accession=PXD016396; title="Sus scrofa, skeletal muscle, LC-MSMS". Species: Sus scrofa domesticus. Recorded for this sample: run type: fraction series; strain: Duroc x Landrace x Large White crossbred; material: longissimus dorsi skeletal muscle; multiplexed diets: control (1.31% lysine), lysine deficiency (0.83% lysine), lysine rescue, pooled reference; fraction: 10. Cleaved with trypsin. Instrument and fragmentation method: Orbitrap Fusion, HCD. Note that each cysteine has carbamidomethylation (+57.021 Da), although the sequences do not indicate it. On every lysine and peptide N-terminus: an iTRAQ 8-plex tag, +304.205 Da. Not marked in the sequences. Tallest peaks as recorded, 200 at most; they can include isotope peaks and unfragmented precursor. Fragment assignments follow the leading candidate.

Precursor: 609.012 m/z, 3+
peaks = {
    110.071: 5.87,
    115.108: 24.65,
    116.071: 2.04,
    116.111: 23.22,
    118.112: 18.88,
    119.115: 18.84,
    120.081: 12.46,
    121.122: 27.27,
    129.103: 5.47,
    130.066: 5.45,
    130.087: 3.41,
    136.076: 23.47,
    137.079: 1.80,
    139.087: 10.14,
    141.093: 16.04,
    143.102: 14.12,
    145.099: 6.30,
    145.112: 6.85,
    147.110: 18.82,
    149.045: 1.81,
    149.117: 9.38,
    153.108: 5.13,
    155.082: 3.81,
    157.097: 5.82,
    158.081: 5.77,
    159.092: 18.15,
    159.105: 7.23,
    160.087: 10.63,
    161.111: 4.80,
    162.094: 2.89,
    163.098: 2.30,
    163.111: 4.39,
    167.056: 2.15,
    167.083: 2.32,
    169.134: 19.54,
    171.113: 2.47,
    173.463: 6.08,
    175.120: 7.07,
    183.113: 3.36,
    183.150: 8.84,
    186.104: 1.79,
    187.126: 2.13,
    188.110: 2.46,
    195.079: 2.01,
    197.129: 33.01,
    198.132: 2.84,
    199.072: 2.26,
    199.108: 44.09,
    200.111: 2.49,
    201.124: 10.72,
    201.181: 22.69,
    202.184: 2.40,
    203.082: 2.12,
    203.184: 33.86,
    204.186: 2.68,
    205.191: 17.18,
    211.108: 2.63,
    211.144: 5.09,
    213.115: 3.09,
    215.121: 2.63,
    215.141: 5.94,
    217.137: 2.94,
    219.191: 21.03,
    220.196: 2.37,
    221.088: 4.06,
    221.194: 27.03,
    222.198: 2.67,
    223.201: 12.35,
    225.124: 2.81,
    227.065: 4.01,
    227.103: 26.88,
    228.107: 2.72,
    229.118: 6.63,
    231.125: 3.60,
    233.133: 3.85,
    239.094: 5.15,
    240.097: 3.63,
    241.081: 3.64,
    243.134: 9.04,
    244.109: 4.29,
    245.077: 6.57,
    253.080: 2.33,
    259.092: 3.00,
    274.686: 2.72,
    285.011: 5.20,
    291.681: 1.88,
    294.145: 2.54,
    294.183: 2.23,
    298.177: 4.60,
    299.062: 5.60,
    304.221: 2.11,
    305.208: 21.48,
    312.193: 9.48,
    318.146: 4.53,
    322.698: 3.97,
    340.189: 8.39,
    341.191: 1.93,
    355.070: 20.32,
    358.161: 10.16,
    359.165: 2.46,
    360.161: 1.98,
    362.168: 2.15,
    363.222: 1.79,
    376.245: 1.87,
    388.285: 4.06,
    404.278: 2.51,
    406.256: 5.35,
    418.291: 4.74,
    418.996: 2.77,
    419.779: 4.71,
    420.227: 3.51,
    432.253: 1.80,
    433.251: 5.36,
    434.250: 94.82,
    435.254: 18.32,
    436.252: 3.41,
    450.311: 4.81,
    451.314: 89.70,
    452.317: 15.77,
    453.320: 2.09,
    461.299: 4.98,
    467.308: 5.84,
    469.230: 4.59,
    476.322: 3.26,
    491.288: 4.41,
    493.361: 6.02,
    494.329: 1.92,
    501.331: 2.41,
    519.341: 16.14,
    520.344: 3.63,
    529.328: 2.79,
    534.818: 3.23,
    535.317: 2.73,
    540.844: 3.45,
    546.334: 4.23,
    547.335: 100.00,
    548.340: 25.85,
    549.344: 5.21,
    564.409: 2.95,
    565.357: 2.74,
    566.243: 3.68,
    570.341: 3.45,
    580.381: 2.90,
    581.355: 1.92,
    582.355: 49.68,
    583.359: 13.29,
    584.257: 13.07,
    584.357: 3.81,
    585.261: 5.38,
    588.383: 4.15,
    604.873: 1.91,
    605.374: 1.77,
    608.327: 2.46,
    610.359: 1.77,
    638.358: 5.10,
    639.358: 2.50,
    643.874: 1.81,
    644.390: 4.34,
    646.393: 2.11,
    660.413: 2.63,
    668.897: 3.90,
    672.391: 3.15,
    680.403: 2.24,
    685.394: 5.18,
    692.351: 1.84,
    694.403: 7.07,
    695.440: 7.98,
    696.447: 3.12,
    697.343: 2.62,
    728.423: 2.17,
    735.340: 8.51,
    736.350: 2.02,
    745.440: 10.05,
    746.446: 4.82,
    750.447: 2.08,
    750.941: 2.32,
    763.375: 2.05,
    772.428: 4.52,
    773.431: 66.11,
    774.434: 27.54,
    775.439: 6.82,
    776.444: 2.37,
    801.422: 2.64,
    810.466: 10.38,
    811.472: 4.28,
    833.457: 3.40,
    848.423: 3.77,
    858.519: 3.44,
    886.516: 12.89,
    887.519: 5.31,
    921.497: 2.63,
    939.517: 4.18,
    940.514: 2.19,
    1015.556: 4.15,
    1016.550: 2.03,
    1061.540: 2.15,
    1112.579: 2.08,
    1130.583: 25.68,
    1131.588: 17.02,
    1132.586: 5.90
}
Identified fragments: 451.314 (y1+ +K) | 582.355 (y2+ +M) | 291.681 (y2++) | 695.440 (y3+ +L) | 810.466 (y4+ +D) | 939.517 (y5+ +E) | 434.250 (b1+ +E) | 547.335 (b2+ +L) | 644.390 (b3+ +P) | 773.431 (b4+ +E) | 886.516 (b5+ +L) | 1015.556 (b6+ +E) | 1130.583 (b7+ +D) | 921.497 (y5-H2O+) | 529.328 (b2-H2O+) | 1112.579 (b7-H2O+) | 406.256 (a1+) | 519.341 (a2+) | 745.440 (a4+) | 858.519 (a5+) | 358.161 (internal LED) | 469.230 (internal PELE) | 584.257 (internal PELED) | 115.108 (reporter ion) | 116.111 (reporter ion) | 118.112 (reporter ion) | 119.115 (reporter ion) | 121.122 (reporter ion) | 359.165 (internal LED iso1) | 435.254 (b1+ iso1) | 452.317 (y1+ iso1) | 453.320 (y1+ iso2) | 520.344 (a2+ iso1) | 548.340 (b2+ iso1) | 549.344 (b2+ iso2) | 583.359 (y2+ iso1) | 585.261 (internal PELED iso1) | 696.447 (y3+ iso1) | 746.446 (a4+ iso1) | 774.434 (b4+ iso1) | 775.439 (b4+ iso2) | 776.444 (b4+ iso3) | 811.472 (y4+ iso1) | 887.519 (b5+ iso1) | 940.514 (y5+ iso1) | 1131.588 (b7+ iso1) | 1132.586 (b7+ iso2)
Likeliest peptide: ELPELEDLMK
Match confidence: almost certain
Monoisotopic mass: 1824.0164 Da
Bonds covered: 9 of 9
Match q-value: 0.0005
Neutral mass: 1824.014 Da
Order not shown by the fragments: none